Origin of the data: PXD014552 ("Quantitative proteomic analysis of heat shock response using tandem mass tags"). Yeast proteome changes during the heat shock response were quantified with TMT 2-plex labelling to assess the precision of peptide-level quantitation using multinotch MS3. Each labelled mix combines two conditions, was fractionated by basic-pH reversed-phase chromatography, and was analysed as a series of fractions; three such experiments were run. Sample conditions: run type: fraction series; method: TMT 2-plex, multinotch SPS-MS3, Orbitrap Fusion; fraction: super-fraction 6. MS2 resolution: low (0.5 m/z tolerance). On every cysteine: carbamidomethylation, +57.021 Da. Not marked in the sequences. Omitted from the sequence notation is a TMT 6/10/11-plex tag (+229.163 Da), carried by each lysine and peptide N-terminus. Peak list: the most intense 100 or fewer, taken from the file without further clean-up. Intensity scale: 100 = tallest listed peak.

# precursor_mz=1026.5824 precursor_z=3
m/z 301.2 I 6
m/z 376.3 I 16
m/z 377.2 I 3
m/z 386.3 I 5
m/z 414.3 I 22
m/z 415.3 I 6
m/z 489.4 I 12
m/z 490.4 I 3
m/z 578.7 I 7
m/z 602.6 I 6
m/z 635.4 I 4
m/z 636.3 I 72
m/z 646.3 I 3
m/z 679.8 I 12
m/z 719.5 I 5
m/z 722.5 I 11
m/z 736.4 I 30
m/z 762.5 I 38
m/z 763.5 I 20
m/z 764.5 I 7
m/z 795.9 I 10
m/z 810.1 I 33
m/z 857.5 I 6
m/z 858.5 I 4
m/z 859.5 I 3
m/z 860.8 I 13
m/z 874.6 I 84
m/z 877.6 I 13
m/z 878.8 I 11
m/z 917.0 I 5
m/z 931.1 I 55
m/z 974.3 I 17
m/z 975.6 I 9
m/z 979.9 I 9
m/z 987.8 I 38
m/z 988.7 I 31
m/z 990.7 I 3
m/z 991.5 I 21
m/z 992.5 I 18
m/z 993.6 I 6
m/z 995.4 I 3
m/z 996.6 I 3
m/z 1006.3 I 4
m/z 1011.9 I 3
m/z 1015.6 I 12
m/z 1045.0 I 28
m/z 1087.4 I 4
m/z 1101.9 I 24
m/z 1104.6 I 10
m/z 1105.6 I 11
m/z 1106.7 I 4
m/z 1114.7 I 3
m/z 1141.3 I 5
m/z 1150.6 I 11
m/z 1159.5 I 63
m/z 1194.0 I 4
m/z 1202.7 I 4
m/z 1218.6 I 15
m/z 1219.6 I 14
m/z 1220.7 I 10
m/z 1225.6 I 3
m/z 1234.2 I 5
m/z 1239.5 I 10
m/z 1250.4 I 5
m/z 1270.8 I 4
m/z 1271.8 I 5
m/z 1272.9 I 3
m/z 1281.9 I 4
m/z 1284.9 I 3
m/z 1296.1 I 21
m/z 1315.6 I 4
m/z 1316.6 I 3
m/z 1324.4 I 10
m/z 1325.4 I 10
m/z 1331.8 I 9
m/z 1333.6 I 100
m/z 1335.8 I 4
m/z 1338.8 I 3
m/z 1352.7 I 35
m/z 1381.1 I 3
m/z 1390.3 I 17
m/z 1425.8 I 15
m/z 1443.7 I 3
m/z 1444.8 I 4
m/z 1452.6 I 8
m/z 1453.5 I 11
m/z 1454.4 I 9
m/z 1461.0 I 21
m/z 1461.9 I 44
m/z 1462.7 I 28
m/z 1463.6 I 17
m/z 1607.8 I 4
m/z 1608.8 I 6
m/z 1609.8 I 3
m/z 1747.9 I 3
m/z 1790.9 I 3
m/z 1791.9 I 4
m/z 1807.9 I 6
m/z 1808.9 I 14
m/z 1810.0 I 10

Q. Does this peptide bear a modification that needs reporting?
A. No modification to report.

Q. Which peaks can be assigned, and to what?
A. 301.2: b1; 376.3: y1; 377.2: y1 isotope; 386.3: a2; 414.3: b2; 415.3: b2 isotope; 489.4: y2; 490.4: y2 isotope; 602.6: y3; 636.3: b7++; 736.4: b9++; 762.5: y4; 763.5: y4 isotope; 877.6: y5; 987.8: b13++; 991.5: y6; 1104.6: y7; 1218.6: y8; 1219.6: y8 isotope; 1234.2: y16++; 1270.8: b7; 1331.8: y9; 1607.8: y11

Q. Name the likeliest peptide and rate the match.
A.
  ALPTWKDSLFELNLNDCLLK | 99%